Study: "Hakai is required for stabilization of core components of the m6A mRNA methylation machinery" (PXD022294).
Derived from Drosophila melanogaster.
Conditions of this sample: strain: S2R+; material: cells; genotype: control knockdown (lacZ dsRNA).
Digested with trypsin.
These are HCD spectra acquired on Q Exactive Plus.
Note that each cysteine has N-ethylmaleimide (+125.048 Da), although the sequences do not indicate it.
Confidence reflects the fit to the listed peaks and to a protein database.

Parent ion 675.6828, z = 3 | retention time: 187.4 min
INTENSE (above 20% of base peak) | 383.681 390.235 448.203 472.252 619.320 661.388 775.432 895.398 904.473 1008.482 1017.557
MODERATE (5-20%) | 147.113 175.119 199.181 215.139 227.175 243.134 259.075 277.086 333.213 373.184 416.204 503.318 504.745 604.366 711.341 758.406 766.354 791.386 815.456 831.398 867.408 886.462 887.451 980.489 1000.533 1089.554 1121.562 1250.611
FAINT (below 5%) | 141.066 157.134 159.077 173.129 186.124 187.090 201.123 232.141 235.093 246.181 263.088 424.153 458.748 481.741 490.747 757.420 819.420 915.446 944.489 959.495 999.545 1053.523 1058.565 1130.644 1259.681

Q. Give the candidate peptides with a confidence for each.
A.
1. RTDVFM(+15.99)ELLENGTIGSVK, secure

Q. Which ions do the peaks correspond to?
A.
141.066	internal-GT-H2O
147.113	y1
159.077	internal-GT
199.181	internal-LL-CO
215.139	internal-TI
227.175	internal-LL
243.134	internal-EL
246.181	y2
259.075	internal-M(+15.99)E-H2O
277.086	internal-M(+15.99)E
333.213	y3
373.184	b3
383.681	b6++
390.235	y4
424.153	internal-FM(+15.99)E
448.203	b7++
472.252	b4
503.318	y5
504.745	b8++
604.366	y6
619.320	b5
661.388	y7
711.341	b12++
757.420	y8-H2O
758.406	y8-NH3
766.354	b6
775.432	y8
831.398	b7-CH4SO
867.408	a7
886.462	y9-H2O
887.451	y9-NH3
895.398	b7
904.473	y9
944.489	b8-CH4SO
980.489	a8
999.545	y10-H2O
1000.533	y10-NH3
1008.482	b8
1017.557	y10
1121.562	b9
1130.644	y11
1250.611	b10
1259.681	y12

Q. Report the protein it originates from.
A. Serrate RNA effector molecule homolog (Ars2, Q9V9K7), residues 226 to 243.

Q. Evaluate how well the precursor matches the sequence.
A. The computed m/z is 675.6822; the error is therefore +0.9 ppm.

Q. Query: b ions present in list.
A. b3, b4, b5, b6, b7, b8, b9, b10 and b12.